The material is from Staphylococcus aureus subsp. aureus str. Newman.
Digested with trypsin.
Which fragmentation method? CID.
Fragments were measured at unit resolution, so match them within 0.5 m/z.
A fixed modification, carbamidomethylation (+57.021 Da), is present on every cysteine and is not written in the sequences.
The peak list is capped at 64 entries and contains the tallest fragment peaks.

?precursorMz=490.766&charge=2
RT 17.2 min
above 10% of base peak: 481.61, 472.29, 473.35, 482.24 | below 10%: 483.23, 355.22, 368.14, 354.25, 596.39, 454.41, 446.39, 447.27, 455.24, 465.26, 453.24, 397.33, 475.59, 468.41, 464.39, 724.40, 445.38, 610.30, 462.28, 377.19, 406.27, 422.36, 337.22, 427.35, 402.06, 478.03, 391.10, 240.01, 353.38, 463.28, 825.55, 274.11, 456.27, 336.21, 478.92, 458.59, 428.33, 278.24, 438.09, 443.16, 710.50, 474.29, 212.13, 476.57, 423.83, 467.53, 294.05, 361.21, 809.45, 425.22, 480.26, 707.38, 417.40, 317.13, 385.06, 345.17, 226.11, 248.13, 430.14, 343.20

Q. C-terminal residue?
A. Lysine (K).

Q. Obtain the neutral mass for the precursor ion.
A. 979.517 Da, obtained as 2 × (m/z − 1.00728).

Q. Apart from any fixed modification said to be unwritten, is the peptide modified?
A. Yes. The peptide carries the following: a heavy SILAC label on K8.

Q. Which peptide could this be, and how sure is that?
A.
#1 QQQLEQAK(+8.01) [99%]

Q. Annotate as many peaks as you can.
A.
| m/z | ion |
|---|---|
| 354.25 | y3+ |
| 596.39 | y5+ |
| 724.40 | y6+ |
| 336.21 | y3-H2O+ |
| 337.22 | y3-NH3+ |
| 465.26 | y4-H2O+ |
| 240.01 | b2-NH3+ |
| 368.14 | b3-NH3+ |
| 610.30 | b5-NH3+ |
| 481.61 | prec-H2O++ |

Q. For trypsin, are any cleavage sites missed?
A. No.

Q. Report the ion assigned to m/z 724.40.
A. You are looking at y6+ at m/z 724.40, which corresponds to the last 6 residues (QLEQAK), charge 1+.

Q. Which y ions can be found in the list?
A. y3, y5 and y6.